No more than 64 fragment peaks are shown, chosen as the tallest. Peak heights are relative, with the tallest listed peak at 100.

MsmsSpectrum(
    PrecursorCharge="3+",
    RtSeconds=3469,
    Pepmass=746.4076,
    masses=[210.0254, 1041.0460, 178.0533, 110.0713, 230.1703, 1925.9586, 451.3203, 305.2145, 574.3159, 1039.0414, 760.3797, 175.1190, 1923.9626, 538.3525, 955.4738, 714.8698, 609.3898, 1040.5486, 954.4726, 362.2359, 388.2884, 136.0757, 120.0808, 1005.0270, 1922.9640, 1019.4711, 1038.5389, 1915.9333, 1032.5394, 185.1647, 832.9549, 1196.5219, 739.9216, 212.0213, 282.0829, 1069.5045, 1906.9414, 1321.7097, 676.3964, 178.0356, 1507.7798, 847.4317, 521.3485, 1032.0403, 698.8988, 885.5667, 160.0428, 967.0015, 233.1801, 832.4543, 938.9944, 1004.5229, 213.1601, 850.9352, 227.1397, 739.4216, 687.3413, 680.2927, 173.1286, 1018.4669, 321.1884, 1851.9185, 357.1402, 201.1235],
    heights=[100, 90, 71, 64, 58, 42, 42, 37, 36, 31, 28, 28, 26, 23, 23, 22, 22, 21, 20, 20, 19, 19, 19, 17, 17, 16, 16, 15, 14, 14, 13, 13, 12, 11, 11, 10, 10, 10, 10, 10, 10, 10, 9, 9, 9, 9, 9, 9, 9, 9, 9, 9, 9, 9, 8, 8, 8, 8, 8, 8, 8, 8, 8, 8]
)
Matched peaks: 451.3203: y1, 538.3525: y2, 609.3898: y3, 521.3485: y4^2, 739.4216: y7^2, 832.4543: y9^2, 362.2359: b1, 574.3159: b3, 760.3797: b5, 1196.5219: b8, 120.0808: imm(F), 305.2145: tag ion, 739.9216: y7^2 iso1, 832.9549: y9^2 iso1
Peptide call: [TMTpro]-GPDADC[Carbamidomethyl]FEK[TMTpro]ASK[TMTpro]
ID confidence: 0.99
Mass error: +1.3 ppm
Matched intensity: 23%
Bonds covered: 7 of 11
Protein match: Homogentisate 1,2-dioxygenase (Hgd, O09173)
Residues: 372-383
Precursor neutral mass: 2236.201 Da
Termini: one end was not made by the enzyme

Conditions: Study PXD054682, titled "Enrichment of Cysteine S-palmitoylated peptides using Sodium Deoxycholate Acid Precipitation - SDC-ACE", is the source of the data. Species in the dataset: Acyrthosiphon pisum and Mus musculus. Experimental condition: material: tissue membrane protein fraction (pooled TMT mix of six tissues); tmt channels: kidney, heart, brain, liver, brown adipose tissue, white adipose tissue (2 replicates each), tissue mixture; extract: SDC-ACE enriched de-palmitoylated peptides; method: TMTpro labelling, high pH RP fractionation, Orbitrap Exploris 480, HCD; fraction: high pH fraction 05. Protease for the digest: trypsin. Acquired with HCD fragmentation.